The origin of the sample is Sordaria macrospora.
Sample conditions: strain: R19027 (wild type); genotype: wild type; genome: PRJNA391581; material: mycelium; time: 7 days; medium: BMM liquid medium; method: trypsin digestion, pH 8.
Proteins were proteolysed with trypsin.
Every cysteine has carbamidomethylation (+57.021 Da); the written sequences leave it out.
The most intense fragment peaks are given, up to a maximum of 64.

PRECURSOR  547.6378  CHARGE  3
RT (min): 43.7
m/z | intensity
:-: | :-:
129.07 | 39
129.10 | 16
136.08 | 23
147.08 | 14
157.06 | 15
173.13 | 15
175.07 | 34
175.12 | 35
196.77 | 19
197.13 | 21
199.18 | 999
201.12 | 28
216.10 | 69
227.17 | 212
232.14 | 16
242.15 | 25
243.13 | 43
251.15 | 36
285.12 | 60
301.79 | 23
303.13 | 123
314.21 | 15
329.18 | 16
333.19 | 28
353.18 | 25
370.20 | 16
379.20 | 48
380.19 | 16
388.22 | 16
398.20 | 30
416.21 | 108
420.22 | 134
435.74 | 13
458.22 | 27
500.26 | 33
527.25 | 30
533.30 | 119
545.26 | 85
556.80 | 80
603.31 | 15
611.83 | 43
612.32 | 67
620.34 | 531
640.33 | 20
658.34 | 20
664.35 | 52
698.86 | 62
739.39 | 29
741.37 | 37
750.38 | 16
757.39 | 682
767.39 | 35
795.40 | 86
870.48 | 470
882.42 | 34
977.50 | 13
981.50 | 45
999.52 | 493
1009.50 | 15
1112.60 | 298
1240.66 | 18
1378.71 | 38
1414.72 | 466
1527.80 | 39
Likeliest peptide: LISSQLELHSLSTGR - 0.99
Intensity explained: 89%
Cleavages seen: 14 of 14
Species: Sordaria macrospora
Peptide ends: one end was not made by the enzyme
Stretches of unproven order: none
Matched peaks:
147.08,int SS-CO
157.06,int SS-H2O
173.13,int IS-CO
175.07,int SS
175.12,y1
199.18,a2
201.12,int IS
216.10,int SQ
227.17,b2
232.14,y2
242.15,int QL
243.13,int LE
251.15,int LH
285.12,int SSQ-H2O
303.13,int SSQ
314.21,b3
329.18,int SQL
333.19,y3
370.20,y7-H2O++
379.20,y7++
380.19,int ELH
416.21,int ISSQ
420.22,y4
435.74,y8++
458.22,int SQLE
500.26,y9++
533.30,y5
556.80,y10++
603.31,y6-NH3
611.83,y11-H2O++
612.32,y11-NH3++
620.34,y6
664.35,y12++
698.86,y13-H2O++
739.39,y7-H2O
757.39,y7
870.48,y8
999.52,y9
1112.60,y10
1240.66,y11
1414.72,y13
1527.80,y14